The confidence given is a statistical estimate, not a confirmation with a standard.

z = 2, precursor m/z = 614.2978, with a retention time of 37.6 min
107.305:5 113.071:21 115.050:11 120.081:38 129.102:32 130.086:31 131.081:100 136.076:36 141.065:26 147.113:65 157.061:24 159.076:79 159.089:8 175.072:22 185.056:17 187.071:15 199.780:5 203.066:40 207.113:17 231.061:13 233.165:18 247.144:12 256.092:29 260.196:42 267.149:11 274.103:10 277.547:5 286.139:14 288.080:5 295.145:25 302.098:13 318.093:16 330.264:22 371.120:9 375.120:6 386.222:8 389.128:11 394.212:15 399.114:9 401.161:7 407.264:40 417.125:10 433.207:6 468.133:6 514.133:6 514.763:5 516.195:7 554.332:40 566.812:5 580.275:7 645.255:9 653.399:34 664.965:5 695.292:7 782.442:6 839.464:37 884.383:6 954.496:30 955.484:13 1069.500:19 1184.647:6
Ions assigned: 147.113 = y1; 260.196 = y2; 407.264 = y3; 554.332 = y4; 653.399 = y5; 782.442 = y6; 839.464 = y7; 954.496 = y8; 159.076 = b2; 274.103 = b3; 389.128 = b4; 129.102 = y1-18; 130.086 = y1-17; 141.065 = b2-18; 256.092 = b3-18; 371.120 = b4-18; 131.081 = a2; 175.072 = internal-SD-28; 185.056 = internal-SD-18; 187.071 = internal-GE; 203.066 = internal-SD; 231.061 = internal-DD; 247.144 = internal-VF; 267.149 = internal-FF-28; 286.139 = internal-GEV; 288.080 = internal-DDG; 295.145 = internal-FF; 302.098 = internal-DGE; 318.093 = internal-SDD; 394.212 = internal-VFF; 417.125 = internal-DDGE; 433.207 = internal-GEVF; 120.081 = immonium F
Putative peptide: ASDDGEVFFLK
Chance of being right: 0.99
Elemental formula: C56H82N12O19
Precursor mass error: -0.7 ppm
Bond coverage: 9 of 10
Order not shown by the fragments: A1-S2

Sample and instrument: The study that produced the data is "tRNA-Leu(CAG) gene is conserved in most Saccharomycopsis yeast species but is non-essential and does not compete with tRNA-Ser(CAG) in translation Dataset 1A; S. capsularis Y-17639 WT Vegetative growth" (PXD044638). The sample is from Saccharomycopsis capsularis. Conditions of this sample: strain: NRRL Y-17639; genotype: wild type; material: cells; medium: YPD agar; time: vegetative growth, 3 days. Protease used: trypsin. Fragmentation by HCD; spectra measured on Q Exactive.